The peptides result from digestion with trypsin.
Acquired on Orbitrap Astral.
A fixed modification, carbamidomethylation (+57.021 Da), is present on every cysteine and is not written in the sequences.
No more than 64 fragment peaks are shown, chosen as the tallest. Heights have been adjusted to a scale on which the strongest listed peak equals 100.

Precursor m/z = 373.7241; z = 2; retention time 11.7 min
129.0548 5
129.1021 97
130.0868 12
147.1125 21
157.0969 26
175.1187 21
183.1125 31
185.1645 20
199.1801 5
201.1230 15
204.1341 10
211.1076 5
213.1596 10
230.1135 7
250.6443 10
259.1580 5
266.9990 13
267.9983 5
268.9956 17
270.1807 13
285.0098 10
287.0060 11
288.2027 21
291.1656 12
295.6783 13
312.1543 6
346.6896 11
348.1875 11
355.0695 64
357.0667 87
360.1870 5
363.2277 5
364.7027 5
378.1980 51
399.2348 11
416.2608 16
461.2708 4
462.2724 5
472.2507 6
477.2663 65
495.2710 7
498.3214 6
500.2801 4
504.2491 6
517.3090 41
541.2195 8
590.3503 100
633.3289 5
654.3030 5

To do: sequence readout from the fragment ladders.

The 2+ precursor ion, m/z 373.7241, has neutral mass 745.434 Da.

The y ladder begins at 19.018 (water plus a proton) and is read from the C-terminus:
y1 147.1125: +128.0947 = K
y2 204.1341: +57.0216 = G
y3 291.1656: +87.0315 = S
y4 378.1980: +87.0324 = S
y5 477.2663: +99.0683 = V
y6 590.3503: +113.0840 = L/I
Last y ion to MH+: 156.09 = a gap (could be R, or G + V, in either order)

Here is the b series, read from the N-terminus and starting from a proton (1.007):
b 157.0969: +156.0896 = a gap (could be R, or G + V, in either order)
b 270.1807: +113.0838 = L/I

So far the sequence reads <156.0896>LVSSGK, with masses in place of the unread parts. L is written for L/I.

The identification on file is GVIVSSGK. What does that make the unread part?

GV weighs 156.090, for the gap of 156.0896.
The whole peptide comes to 745.433 Da, against 745.434 measured.

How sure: 0.99
Assignments:
129.1021,a2
130.0868,y1-NH3
147.1125,y1
157.0969,b2
185.1645,internal VI-CO
204.1341,y2
213.1596,internal VI
270.1807,b3
291.1656,y3
295.6783,y6++
360.1870,y4-H2O
378.1980,y4
477.2663,y5
590.3503,y6
Probable co-eluting peptide: M[Oxidation]GHAGAIISGGK [z=3] - y4 348.1875, y5 461.2708, b6 541.2195, b7 654.3030